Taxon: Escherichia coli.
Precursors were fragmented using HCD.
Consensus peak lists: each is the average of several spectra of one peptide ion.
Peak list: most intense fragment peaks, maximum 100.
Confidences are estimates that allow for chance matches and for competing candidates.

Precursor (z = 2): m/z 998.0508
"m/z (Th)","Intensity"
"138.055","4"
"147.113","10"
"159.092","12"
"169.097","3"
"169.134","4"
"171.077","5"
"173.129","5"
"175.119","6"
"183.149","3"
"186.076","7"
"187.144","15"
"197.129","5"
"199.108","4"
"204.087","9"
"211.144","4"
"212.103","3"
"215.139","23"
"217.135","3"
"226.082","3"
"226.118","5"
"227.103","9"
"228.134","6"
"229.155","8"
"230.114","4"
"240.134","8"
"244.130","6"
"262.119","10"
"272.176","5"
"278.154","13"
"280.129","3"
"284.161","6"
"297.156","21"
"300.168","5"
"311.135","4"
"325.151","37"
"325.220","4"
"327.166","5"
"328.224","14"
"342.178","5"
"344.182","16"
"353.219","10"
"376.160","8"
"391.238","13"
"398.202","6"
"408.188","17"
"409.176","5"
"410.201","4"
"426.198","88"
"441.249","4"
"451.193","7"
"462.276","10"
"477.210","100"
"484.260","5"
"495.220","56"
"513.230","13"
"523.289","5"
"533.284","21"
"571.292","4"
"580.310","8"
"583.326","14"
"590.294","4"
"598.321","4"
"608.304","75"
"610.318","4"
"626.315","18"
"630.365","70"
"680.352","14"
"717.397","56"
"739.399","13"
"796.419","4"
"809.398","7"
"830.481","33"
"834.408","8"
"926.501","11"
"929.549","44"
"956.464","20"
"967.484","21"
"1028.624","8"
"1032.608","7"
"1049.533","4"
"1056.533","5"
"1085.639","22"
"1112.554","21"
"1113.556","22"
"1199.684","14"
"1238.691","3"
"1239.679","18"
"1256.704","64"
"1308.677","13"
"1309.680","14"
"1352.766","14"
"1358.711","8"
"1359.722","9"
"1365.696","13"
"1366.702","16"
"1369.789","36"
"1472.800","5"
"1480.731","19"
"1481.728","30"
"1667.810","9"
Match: E[Glu->pyro-Glu]NVTSIIGNGVVLSPAALMK, 99%
PTMs: cyclisation to pyroglutamate on E1
Elemental formula: C88H151N23O27S
From protein: Adenylosuccinate synthetase (purA, P0A7D4)
Matched peaks:
b4: 426.198
b6-H2O: 608.304
y6: 630.365
y13: 1256.704
y7: 717.397
b5-H2O: 495.220
y9: 929.549
b3: 325.151
y14: 1369.789
y8: 830.481
y11: 1085.639
a3: 297.156
b10: 967.484
y13-NH3: 1239.679
b6: 626.315
b4-H2O: 408.188
y12: 1199.684
y14-NH3: 1352.766
b7: 739.399
b5: 513.230
y2: 278.154
y3: 391.238
y1: 147.113
internal PAAL: 353.219
y4: 462.276
y10: 1028.624
internal PAA: 240.134
a4: 398.202
internal PAALM: 484.260
internal IGNG: 342.178
internal SPAA: 327.166
b4-NH3: 409.176
a6: 598.321
b8: 796.419
b11-NH3: 1049.533
internal PA: 169.097
b2: 226.082
y13-H2O: 1238.691